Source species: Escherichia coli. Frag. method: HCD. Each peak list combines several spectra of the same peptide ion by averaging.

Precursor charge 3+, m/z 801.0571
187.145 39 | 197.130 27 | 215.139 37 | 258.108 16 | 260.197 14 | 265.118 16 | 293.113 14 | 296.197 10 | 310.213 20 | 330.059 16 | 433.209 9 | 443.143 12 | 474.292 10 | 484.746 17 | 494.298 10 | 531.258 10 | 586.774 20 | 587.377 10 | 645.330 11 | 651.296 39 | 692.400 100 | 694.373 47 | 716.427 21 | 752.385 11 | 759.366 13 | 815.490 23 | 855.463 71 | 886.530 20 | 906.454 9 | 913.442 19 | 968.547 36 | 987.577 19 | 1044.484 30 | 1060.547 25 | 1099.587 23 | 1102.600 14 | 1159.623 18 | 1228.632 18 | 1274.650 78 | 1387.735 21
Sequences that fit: {"YEGPK[Propionamide]GGPGMQEMLYPTSFLK": "90%"}
Modifications: propionamide on K5; Elemental formula: C109H165N25O32S2; Theoretical neutral mass: 2400.1494 Da; Bond coverage: 8 of 20; Protein: Dihydroxy-acid dehydratase (ilvD, P05791); Species: Escherichia coli; Order not fixed by the main ion series: Y1-E2, G3-Q11, P16-T17, S18-F19, L20-K21
Peak labels:
y(2): 260.20
a(2): 265.12
b(2): 293.11
internal PTSF: 433.21
y(4): 494.30
y(6): 692.40
y(7): 855.46
y(8): 968.55
y(9): 1099.59
y(10): 1228.63